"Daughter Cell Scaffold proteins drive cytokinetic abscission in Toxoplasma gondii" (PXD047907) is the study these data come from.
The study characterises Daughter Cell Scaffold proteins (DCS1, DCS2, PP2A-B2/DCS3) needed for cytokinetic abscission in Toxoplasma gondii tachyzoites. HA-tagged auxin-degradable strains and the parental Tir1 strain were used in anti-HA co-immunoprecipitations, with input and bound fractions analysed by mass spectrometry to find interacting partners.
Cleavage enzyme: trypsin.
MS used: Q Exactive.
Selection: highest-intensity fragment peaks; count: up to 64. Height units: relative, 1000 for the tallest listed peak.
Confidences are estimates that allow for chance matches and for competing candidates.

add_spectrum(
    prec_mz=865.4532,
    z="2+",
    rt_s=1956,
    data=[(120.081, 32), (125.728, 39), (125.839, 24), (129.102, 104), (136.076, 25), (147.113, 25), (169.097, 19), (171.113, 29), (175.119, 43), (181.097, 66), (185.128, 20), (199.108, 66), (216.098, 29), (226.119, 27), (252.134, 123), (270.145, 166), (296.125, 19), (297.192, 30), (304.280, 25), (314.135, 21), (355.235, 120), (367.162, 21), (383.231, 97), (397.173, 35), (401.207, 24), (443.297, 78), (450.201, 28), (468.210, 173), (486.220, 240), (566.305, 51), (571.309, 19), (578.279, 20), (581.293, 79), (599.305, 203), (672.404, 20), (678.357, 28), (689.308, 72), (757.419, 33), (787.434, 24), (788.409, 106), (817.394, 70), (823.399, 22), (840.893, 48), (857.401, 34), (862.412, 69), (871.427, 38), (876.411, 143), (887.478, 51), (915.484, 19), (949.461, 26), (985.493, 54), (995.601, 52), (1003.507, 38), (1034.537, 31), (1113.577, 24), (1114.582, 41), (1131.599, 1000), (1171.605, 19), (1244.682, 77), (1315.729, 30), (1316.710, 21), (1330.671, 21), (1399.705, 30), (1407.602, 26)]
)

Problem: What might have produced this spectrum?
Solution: TDPTAIPFVGC(cam)QPAKK (99%)

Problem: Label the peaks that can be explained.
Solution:
m/z 147.113: y1
m/z 443.297: y4
m/z 788.409: y7
m/z 887.478: y8
m/z 1131.599: y10
m/z 566.305: y10++
m/z 1244.682: y11
m/z 1315.729: y12
m/z 757.419: y14++
m/z 314.135: b3
m/z 486.220: b5
m/z 599.305: b6
m/z 129.102: y1-H2O
m/z 1114.582: y10-NH3
m/z 296.125: b3-H2O
m/z 397.173: b4-H2O
m/z 468.210: b5-H2O
m/z 581.293: b6-H2O
m/z 571.309: a6
m/z 169.097: int PA
m/z 171.113: int PT-CO
m/z 181.097: int PT-H2O
m/z 185.128: int AI
m/z 199.108: int PT
m/z 226.119: int QP
m/z 252.134: int PTA-H2O
m/z 270.145: int PTA
m/z 297.192: int PAK
m/z 383.231: int PTAI
m/z 689.308: int PFVGC(cam)Q
m/z 120.081: imm. F

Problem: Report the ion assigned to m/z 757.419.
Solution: Ion: y14++. m/z: 757.419. Corresponds to the last 14 residues (PTAIPFVGCQPAKK), charge 2+.